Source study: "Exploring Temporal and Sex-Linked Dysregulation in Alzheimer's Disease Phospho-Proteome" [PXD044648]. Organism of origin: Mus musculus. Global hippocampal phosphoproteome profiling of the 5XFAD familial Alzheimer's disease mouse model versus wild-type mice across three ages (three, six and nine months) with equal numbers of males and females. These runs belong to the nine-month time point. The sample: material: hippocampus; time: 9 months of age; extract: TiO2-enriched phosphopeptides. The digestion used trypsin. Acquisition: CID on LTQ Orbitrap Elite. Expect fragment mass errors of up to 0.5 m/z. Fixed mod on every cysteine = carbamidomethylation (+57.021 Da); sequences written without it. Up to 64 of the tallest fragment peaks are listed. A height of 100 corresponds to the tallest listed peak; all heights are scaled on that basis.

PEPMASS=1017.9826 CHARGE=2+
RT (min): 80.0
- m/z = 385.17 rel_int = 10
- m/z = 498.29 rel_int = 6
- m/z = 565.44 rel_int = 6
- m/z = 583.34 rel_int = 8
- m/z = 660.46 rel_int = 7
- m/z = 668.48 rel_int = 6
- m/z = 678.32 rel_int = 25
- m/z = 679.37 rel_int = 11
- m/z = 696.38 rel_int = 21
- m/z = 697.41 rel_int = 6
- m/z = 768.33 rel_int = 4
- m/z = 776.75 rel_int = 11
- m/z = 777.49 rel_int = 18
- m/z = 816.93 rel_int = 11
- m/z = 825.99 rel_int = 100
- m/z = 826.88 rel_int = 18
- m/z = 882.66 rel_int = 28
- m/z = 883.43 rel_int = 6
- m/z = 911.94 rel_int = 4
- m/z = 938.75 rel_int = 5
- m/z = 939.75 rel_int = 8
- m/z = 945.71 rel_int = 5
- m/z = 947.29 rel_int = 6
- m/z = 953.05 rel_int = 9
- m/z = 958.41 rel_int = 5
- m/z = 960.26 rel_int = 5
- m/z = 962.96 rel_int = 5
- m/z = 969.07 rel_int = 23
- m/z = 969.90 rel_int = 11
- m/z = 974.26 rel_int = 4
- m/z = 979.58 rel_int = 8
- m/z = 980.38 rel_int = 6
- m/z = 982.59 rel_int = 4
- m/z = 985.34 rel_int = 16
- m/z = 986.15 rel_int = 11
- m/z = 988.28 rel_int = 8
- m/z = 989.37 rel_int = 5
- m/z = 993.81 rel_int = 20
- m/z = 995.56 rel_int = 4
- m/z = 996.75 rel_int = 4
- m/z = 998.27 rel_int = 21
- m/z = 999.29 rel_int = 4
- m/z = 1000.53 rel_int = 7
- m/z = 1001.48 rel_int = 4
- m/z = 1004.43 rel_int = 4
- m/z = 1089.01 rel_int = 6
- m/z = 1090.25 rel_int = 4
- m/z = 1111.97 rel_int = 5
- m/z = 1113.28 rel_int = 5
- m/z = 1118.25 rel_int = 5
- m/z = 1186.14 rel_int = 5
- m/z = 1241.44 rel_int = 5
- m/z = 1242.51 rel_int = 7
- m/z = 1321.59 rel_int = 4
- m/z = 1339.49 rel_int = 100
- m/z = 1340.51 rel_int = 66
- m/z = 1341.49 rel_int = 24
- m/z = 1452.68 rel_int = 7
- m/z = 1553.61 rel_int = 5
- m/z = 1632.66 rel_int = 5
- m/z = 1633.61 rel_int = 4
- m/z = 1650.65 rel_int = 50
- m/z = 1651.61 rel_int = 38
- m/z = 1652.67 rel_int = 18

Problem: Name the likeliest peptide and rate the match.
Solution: SALLPTIPETEDEIS[+79.9663]PDK, 99%

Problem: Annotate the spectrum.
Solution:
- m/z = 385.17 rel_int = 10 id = b4
- m/z = 498.29 rel_int = 6 id = ?
- m/z = 565.44 rel_int = 6 id = b6-H2O
- m/z = 583.34 rel_int = 8 id = b6
- m/z = 660.46 rel_int = 7 id = ?
- m/z = 668.48 rel_int = 6 id = a7
- m/z = 678.32 rel_int = 25 id = b7-H2O
- m/z = 679.37 rel_int = 11 id = b7-H2O M+1
- m/z = 696.38 rel_int = 21 id = b7
- m/z = 697.41 rel_int = 6 id = b7 M+1
- m/z = 768.33 rel_int = 4 id = y6
- m/z = 776.75 rel_int = 11 id = ?
- m/z = 777.49 rel_int = 18 id = y13++
- m/z = 816.93 rel_int = 11 id = y14-H2O++
- m/z = 825.99 rel_int = 100 id = y14++
- m/z = 826.88 rel_int = 18 id = ?
- m/z = 882.66 rel_int = 28 id = y15++
- m/z = 883.43 rel_int = 6 id = ?
- m/z = 911.94 rel_int = 4 id = ?
- m/z = 938.75 rel_int = 5 id = ?
- m/z = 939.75 rel_int = 8 id = ?
- m/z = 945.71 rel_int = 5 id = ?
- m/z = 947.29 rel_int = 6 id = ?
- m/z = 953.05 rel_int = 9 id = ?
- m/z = 958.41 rel_int = 5 id = ?
- m/z = 960.26 rel_int = 5 id = ?
- m/z = 962.96 rel_int = 5 id = ?
- m/z = 969.07 rel_int = 23 id = precursor-H3PO4++
- m/z = 969.90 rel_int = 11 id = ?
- m/z = 974.26 rel_int = 4 id = ?
- m/z = 979.58 rel_int = 8 id = ?
- m/z = 980.38 rel_int = 6 id = ?
- m/z = 982.59 rel_int = 4 id = ?
- m/z = 985.34 rel_int = 16 id = ?
- m/z = 986.15 rel_int = 11 id = ?
- m/z = 988.28 rel_int = 8 id = ?
- m/z = 989.37 rel_int = 5 id = ?
- m/z = 993.81 rel_int = 20 id = ?
- m/z = 995.56 rel_int = 4 id = a10
- m/z = 996.75 rel_int = 4 id = ?
- m/z = 998.27 rel_int = 21 id = ?
- m/z = 999.29 rel_int = 4 id = ?
- m/z = 1000.53 rel_int = 7 id = ?
- m/z = 1001.48 rel_int = 4 id = ?
- m/z = 1004.43 rel_int = 4 id = ?
- m/z = 1089.01 rel_int = 6 id = ?
- m/z = 1090.25 rel_int = 4 id = ?
- m/z = 1111.97 rel_int = 5 id = ?
- m/z = 1113.28 rel_int = 5 id = y9
- m/z = 1118.25 rel_int = 5 id = ?
- m/z = 1186.14 rel_int = 5 id = ?
- m/z = 1241.44 rel_int = 5 id = y11-H3PO4
- m/z = 1242.51 rel_int = 7 id = y10
- m/z = 1321.59 rel_int = 4 id = y11-H2O
- m/z = 1339.49 rel_int = 100 id = y11
- m/z = 1340.51 rel_int = 66 id = y11 M+1
- m/z = 1341.49 rel_int = 24 id = ?
- m/z = 1452.68 rel_int = 7 id = y12
- m/z = 1553.61 rel_int = 5 id = y13
- m/z = 1632.66 rel_int = 5 id = y14-H2O
- m/z = 1633.61 rel_int = 4 id = ?
- m/z = 1650.65 rel_int = 50 id = y14
- m/z = 1651.61 rel_int = 38 id = y14 M+1
- m/z = 1652.67 rel_int = 18 id = ?